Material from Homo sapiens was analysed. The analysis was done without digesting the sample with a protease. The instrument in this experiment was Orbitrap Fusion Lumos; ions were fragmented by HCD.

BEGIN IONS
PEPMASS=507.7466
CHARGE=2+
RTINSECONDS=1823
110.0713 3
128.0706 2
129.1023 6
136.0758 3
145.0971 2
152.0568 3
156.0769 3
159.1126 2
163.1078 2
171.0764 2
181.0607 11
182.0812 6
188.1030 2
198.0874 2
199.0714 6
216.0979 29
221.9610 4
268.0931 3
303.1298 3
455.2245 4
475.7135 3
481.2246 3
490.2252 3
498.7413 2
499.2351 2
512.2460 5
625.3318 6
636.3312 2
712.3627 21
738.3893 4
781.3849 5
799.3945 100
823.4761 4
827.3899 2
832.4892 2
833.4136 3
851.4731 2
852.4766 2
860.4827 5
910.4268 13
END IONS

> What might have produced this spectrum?
SQSSLRSSY, probability 99%

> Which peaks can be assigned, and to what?
Imm-Y = 136.0758 | y1 = 182.0812 | a2 = 188.1030 | b2-18 = 198.0874 | b2-17 = 199.0714 | b2 = 216.0979 | b3 = 303.1298 | y8-18^2+ = 455.2245 | parent-18^2+ = 498.7413 | parent-17^2+ = 499.2351 | y4 = 512.2460 | y5 = 625.3318 | y6 = 712.3627 | y7-18 = 781.3849 | y7 = 799.3945 | b8 = 833.4136 | y8-17 = 910.4268

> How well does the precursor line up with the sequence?
Theoretical m/z 507.7462; mass error +0.8 ppm.

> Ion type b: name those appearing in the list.
b2, b3 and b8.

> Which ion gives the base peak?
At m/z 799.3945 the ion is y7, which denotes the last 7 residues (SSLRSSY), charge 1+.

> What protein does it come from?
PDZ and LIM domain protein 2 (PDLIM2, Q96JY6), residues 114 to 122.